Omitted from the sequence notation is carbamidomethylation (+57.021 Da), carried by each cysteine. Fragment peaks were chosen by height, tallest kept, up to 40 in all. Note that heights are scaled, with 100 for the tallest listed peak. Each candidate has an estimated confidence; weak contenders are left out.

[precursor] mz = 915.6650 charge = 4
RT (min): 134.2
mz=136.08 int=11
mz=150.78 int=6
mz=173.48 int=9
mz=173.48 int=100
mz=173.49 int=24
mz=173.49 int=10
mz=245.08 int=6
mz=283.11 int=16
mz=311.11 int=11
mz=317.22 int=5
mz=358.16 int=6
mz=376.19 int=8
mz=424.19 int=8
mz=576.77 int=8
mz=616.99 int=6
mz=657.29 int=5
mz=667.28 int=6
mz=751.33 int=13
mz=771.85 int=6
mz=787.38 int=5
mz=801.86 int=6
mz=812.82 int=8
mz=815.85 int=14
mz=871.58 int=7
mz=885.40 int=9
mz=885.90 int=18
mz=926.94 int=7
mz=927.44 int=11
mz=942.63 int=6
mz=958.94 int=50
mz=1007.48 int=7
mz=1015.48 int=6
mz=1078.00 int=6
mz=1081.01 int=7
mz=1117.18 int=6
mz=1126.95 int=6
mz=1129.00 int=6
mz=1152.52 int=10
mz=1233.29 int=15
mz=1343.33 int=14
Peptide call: M(+15.99)YIQDKVEEYADEIFDLLDNGAHM(+15.99)YFCGLK (confidence 0.90)
Modified residues: oxidation on M1 and oxidation on M24; Matched intensity: 50%; Residues the ladder does not order: M1-Y2, Q4-D5, K6-E9, Y10-D12, D16-D19, N20-M24, Y25-C27, G28-K30
Fragment matches:
m/z 958.94: y16²⁺
m/z 885.90: y15²⁺+i
m/z 283.11: a2
m/z 815.85: b13²⁺
m/z 751.33: b12²⁺
m/z 311.11: b2
m/z 927.44: y16-CH4SO²⁺+i
m/z 136.08: immonium Y
m/z 1152.52: b9
m/z 885.40: y15²⁺
m/z 576.77: b9²⁺
m/z 424.19: b3
m/z 376.19: internal-IFD
m/z 1007.48: y8-CH4SO
m/z 926.94: y16-CH4SO²⁺
m/z 1015.48: y17²⁺
m/z 1129.00: y19-NH3²⁺
m/z 667.28: b5
m/z 1117.18: y28³⁺
m/z 358.16: internal-VEE
m/z 657.29: y11²⁺
m/z 317.22: y3
m/z 787.38: y6

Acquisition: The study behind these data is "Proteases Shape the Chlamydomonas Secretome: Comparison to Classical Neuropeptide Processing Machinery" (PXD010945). This one is from Chlamydomonas reinhardtii. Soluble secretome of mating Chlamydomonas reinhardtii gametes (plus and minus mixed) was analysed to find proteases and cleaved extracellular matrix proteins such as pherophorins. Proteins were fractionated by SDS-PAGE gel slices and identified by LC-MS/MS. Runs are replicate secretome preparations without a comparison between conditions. Sample conditions: material: soluble secretome of mating gametes; extract: SDS-PAGE gel slice, tryptic digest. Proteins were subjected to digestion with trypsin. Tandem mass spectra were obtained on Orbitrap Fusion by means of HCD fragmentation.